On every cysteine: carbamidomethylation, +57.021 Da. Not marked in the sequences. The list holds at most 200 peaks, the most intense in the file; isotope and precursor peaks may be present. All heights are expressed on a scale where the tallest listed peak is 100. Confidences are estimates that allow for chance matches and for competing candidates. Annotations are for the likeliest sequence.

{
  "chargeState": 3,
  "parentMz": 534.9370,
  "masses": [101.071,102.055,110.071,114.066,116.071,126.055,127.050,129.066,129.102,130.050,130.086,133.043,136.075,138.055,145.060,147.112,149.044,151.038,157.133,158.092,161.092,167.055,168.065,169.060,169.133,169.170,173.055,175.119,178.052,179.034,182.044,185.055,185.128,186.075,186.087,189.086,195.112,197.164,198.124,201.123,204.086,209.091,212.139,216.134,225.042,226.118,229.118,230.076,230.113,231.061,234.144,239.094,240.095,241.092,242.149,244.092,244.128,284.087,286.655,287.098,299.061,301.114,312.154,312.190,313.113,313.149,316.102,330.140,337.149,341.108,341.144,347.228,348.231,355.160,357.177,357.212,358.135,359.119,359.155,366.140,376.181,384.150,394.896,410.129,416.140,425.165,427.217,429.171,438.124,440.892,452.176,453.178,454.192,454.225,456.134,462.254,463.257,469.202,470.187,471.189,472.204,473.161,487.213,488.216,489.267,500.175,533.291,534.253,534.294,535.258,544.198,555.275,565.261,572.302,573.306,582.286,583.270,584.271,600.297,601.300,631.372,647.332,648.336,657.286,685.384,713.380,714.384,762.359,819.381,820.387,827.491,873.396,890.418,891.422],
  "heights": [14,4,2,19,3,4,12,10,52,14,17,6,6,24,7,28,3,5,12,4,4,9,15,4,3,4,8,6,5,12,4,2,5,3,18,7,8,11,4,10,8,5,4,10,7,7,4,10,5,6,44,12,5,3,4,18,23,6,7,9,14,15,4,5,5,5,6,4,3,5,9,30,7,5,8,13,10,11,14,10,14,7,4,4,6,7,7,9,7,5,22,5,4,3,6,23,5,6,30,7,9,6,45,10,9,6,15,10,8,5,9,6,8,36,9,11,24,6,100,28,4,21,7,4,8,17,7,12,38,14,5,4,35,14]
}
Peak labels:
b5	600.30
y1-H2O	129.10
b4	487.21
y2	234.14
y8	819.38
a5	572.30
y9	890.42
y3	347.23
b4-NH3	470.19
y1	147.11
b5 13C	601.30
b5-NH3	583.27
b2	244.13
y4	462.25
y6	647.33
internal DQ	244.09
internal NA	186.09
b6	713.38
y1-NH3	130.09
y5	533.29
internal DNA	301.11
immonium Q	101.07
b3	359.16
y8 13C	820.39
y9 13C	891.42
y7	762.36
internal LA-CO	157.13
internal DDQ	359.12
b5-H2O	582.29
internal DN	230.08
a2	216.13
internal LS	201.12
internal AG	129.07
b4 13C	488.22
internal AGDN	358.14
a5 13C	573.31
b3-H2O	341.14
internal DDQI	472.20
internal GDN	287.10
a6	685.38
y5 13C	534.29
internal GD	173.06
internal DQI	357.18
b2-H2O	226.12
y3 13C	348.23
internal GD-CO	145.06
b4-NH3 13C	471.19
b6 13C	714.38
y6 13C	648.34
b5-NH3 13C	584.27
internal DD	231.06
internal DNAD	416.14
b4-H2O	469.20
internal LA	185.13
y4 13C	463.26
internal QI	242.15
internal NA-CO	158.09
y9-NH3	873.40
internal DL	229.12
Possible sequences:
  KDDQILAGDNADLSK (99%)
Elemental formula: C66H111N19O27
Calculated mass: 1601.7897 Da
Precursor mass error: -0.3 ppm
Bond coverage: 13 of 14
Neutral mass: 1601.789 Da
Order not shown by the fragments: K1-D2

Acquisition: Sample organism: Rattus norvegicus. Digest: trypsin.